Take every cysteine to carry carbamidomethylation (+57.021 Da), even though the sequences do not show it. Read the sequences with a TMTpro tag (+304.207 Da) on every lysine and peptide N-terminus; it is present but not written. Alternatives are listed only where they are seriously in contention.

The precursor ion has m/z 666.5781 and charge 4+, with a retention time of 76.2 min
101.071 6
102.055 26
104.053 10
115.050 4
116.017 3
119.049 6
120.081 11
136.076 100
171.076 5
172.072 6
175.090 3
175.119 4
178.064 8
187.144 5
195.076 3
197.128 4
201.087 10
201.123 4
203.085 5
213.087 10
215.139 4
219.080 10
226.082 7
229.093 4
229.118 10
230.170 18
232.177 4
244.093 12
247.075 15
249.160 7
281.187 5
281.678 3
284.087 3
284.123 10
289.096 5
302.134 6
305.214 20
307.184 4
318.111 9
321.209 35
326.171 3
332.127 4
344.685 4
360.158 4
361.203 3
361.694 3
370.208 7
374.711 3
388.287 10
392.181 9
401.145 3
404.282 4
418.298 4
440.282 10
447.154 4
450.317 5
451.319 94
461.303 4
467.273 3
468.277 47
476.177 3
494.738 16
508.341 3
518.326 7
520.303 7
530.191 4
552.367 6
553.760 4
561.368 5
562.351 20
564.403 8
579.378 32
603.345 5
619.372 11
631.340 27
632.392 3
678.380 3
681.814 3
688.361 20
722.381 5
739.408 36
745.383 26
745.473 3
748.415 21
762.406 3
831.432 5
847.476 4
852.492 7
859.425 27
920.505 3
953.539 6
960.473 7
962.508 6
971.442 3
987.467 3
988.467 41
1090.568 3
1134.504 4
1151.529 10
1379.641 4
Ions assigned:
y1 +K 451.32
y2 +Q 579.38
y3 +C 739.41
y3^2 370.21
y4 +L 852.49
y5 +T 953.54
y14^4 494.74
b1 +Y 468.28
b2 +Y 631.34
b3 +G 688.36
b4 +G 745.38
b5 +N 859.43
b6 +E 988.47
b7 +Y 1151.53
b9 +ID 1379.64
y2-18 561.37
y2-17 562.35
y2-17^2 281.68
y3-17 722.38
y3-17^2 361.69
b6-17 971.44
b7-17 1134.50
a1 440.28
a2 603.35
a5 831.43
a6 960.47
GG internal 115.05
GN internal 172.07
MA-28 internal 175.09
TL-28 internal 187.14
TL-18 internal 197.13
AE internal 201.09
ID-28 internal 201.12
MA internal 203.09
TL internal 215.14
DM-28 internal 219.08
NE-18 internal 226.08
GGN internal 229.09
ID internal 229.12
NE internal 244.09
DM internal 247.08
AET-18 internal 284.12
CQ internal 289.10
AET internal 302.13
DMA internal 318.11
MAE internal 332.13
IDM internal 360.16
YID internal 392.18
DMAE internal 447.15
imm Q 101.07
imm E 102.06
imm M 104.05
imm Y 136.08
tag ion 305.21
Plausible peptides:
1. YYGGNEYIDMAETLCQK (prob. 99%)
Modifications: only the fixed ones
Monoisotopic mass: 2662.2904 Da
Precursor mass error: -2.7 ppm
Intensity explained: 74%
Cleavages seen: 13 of 16
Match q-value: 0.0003
Measured neutral mass: 2662.283 Da

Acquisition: Source species: Arabidopsis thaliana. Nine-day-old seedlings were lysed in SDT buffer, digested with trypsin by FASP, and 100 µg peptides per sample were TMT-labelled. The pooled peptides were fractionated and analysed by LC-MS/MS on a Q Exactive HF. Recorded for this sample: material: seedlings; medium: MS solid medium. Proteins were cut into peptides with trypsin. Which instrument and fragmentation? Q Exactive HF and HCD.